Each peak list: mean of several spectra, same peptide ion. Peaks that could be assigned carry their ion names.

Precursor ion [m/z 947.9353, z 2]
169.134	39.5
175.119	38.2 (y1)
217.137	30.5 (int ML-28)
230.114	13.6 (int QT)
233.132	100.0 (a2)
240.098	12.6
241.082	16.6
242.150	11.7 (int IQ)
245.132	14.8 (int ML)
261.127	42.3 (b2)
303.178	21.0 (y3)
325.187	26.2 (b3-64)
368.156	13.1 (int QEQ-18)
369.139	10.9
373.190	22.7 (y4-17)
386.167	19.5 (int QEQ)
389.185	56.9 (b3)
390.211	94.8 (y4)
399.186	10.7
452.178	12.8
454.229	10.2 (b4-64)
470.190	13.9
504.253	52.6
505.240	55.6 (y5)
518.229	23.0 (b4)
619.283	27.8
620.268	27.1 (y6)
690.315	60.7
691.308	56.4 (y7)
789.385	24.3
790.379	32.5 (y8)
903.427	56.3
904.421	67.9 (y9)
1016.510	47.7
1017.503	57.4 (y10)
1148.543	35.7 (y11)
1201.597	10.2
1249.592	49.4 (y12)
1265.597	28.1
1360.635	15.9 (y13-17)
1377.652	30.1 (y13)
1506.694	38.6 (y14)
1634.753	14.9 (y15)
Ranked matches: {"M[Oxidation]IQEQTMLNVADN[Deamidated]SGAR": "65%", "M[Oxidation]IQEQTMLN[Deamidated]VADNSGAR": "30%"}
Protein match: Large ribosomal subunit protein uL14 (rplN, P0ADY3); Location: 1-17

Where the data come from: The sample derives from Escherichia coli. The experiment used HCD for fragmentation.